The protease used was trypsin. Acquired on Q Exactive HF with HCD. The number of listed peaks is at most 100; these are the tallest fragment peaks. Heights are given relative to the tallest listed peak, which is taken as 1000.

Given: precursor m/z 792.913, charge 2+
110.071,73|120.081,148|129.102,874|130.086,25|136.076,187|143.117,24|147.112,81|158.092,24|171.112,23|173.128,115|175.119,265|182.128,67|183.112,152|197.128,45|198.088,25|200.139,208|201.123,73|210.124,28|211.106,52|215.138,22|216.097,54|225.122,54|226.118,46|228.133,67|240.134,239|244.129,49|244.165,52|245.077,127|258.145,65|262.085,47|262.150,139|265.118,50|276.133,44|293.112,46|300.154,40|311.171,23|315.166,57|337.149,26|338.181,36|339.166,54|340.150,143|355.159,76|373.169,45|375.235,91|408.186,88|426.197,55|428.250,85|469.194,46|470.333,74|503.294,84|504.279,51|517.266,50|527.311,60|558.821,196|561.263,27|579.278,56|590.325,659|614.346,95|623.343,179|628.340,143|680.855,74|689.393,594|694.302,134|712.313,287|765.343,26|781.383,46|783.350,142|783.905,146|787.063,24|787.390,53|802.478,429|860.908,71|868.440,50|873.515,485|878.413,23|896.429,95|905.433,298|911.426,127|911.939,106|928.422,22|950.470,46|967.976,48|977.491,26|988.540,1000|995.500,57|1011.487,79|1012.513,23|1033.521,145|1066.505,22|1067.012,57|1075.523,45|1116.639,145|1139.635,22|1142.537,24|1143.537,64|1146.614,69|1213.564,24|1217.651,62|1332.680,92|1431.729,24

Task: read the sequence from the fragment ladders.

With m/z 792.913 and charge 2+, the precursor has a neutral mass of 1583.811 Da.

Reading the y ions from the C-terminus, with water plus a proton (19.018) as the start:
y1 175.119: +156.101 = R
y2 262.150: +87.031 = S
y3 375.235: +113.085 = L/I
y4 503.294: +128.059 = Q
y5 590.325: +87.031 = S
y6 689.393: +99.068 = V
y7 802.478: +113.085 = L/I
y8 873.515: +71.037 = A
y9 988.540: +115.025 = D
y10 1116.639: +128.099 = K
Step from the final y ion to the whole peptide (MH+): 468.18 = a gap (residues unknown)

b series, N-terminal end first, starting from the mass of a proton (1.007):
b(n) 225.122: +224.115 = a gap (residues unknown)
b(n) 340.150: +115.028 = D
b(n) 469.194: +129.044 = E
b(n) 712.313: +243.119 = a gap (could be D + K, or G + W, or R + S, in either order)
b(n) 783.350: +71.037 = A
b(n) 896.429: +113.079 = L/I
b(n) 995.500: +99.071 = V

These singly charged ions give only part of the sequence: (224.115 Da)DEKDALVSQLSR. L = Leu or Ile.

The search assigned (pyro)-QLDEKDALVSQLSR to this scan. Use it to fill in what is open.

- (pyro)-QL: calculated 224.116, observed 224.115
Calculated mass 1583.816 Da; observed 1583.811 Da.

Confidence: very high
Fragment matches: 158.092 y1-NH3; 173.128 int(LS-CO); 175.119 y1; 183.112 int(LS-H2O); 197.128 a2; 198.088 int(SQ-H2O); 201.123 int(LS); 216.097 int(SQ); 225.122 b2; 240.134 int(EK-H2O); 244.129 int(KD); 245.077 int(DE); 258.145 int(EK); 262.150 y2; 300.154 int(DAL); 315.166 int(KDA); 340.150 b3; 355.159 int(DEK-H2O); 373.169 int(DEK); 375.235 y3; 428.250 y8-H2O++; 469.194 b4; 503.294 y4; 558.821 y10++; 579.278 b5-H2O; 590.325 y5; 623.343 y11++; 680.855 y12++; 689.393 y6; 694.302 b6-H2O; 712.313 b6; 765.343 b7-H2O; 783.350 b7; 783.905 p-H2O++; 802.478 y7; 868.440 a8; 873.515 y8; 896.429 b8; 977.491 b9-H2O; 988.540 y9; 995.500 b9; 1116.639 y10